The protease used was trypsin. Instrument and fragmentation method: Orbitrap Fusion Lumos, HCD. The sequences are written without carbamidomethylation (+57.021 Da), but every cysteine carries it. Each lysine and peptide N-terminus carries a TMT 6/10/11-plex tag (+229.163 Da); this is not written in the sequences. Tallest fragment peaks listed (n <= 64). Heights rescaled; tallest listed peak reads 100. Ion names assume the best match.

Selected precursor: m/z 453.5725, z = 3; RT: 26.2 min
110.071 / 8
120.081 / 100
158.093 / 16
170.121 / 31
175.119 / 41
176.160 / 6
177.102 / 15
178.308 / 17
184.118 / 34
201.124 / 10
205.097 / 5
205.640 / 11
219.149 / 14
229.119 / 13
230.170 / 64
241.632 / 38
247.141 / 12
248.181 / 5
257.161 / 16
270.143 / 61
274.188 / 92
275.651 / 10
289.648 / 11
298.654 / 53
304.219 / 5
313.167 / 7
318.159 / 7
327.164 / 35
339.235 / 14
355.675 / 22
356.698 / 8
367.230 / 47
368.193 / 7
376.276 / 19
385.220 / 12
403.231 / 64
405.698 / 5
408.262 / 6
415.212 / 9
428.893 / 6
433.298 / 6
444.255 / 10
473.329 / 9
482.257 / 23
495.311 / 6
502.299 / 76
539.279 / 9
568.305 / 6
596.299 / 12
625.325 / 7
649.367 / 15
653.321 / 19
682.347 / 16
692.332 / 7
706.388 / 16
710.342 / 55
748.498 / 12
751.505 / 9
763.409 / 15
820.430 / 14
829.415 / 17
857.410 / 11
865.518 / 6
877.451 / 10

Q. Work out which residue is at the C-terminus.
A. Arginine, i.e. R.

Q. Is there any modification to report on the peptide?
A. Negative.

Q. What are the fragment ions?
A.
110.071 → immonium H
120.081 → immonium F
158.093 → y1-NH3
175.119 → y1
177.102 → int(GF-CO)
184.118 → b1++
201.124 → int(VE-CO)
205.097 → int(GF)
229.119 → int(VE)
230.170 → cleaved tag
241.632 → b2++
257.161 → y2-NH3
270.143 → b3++
274.188 → y2
289.648 → b4-H2O++
298.654 → b4++
318.159 → b5-H2O++
327.164 → b5++
339.235 → a1
355.675 → b6++
367.230 → b1
385.220 → y3-H2O
403.231 → y3
482.257 → b2
502.299 → y4
539.279 → b3
568.305 → a4
596.299 → b4
625.325 → a5
649.367 → y5
653.321 → b5
682.347 → a6
692.332 → b6-H2O
706.388 → y6
710.342 → b6
763.409 → y7
820.430 → y8
829.415 → a7
857.410 → b7
877.451 → y9

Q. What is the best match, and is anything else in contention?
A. HDGGGGFVEVR
Posterior probability: 99%